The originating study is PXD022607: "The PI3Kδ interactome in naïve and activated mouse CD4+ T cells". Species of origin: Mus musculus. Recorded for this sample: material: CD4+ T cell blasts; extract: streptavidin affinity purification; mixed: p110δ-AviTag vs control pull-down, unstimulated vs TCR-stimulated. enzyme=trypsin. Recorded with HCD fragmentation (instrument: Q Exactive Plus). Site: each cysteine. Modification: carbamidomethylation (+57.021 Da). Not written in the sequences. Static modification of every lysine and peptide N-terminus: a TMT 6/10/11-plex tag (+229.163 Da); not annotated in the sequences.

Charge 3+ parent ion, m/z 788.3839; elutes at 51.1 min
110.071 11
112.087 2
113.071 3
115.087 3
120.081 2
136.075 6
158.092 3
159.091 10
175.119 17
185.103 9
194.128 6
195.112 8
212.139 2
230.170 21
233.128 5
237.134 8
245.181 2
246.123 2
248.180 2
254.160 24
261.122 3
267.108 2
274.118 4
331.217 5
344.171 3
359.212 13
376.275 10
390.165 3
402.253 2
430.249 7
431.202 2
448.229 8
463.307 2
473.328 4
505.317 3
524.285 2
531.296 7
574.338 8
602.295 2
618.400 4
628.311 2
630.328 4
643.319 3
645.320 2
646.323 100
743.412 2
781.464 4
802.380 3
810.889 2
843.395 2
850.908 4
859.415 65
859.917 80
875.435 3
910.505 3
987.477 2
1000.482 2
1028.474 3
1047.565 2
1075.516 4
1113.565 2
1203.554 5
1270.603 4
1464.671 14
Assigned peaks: 175.12 y1; 448.23 y3; 875.44 y7; 1075.52 y9; 1464.67 y12; 810.89 y13++; 859.42 y14++; 359.21 b1; 430.25 b2; 531.30 b3; 646.32 b4; 158.09 y1-NH3; 344.17 y2-NH3; 431.20 y3-NH3; 802.38 y13-NH3++; 850.91 y14-NH3++; 628.31 b4-H2O; 331.22 a1; 402.25 a2; 233.13 PY-CO internal; 246.12 SW-CO internal; 254.16 PR internal; 261.12 PY internal; 274.12 SW internal; 390.17 PYE internal; 643.32 PRPYE internal; 112.09 R-NH3 immonium; 136.08 Y immonium; 159.09 W immonium; 230.17 whole tag; 859.92 y14++ isotope
Best match: EATDPRPYEAENAIESWR (confidence 0.99)
Modifications: only the fixed ones; Molecular formula: C100[13C]4H156N27[15N]O35; Calculated monoisotopic mass: 2362.1392 Da; Bond coverage: 10 of 17; Source protein: F-actin-capping protein subunit alpha-2 (Capza2, P47754); Protein's organism: Mus musculus; Order not fixed by the main ion series: P7-E9, A10-E11, N12-E15, S16-W17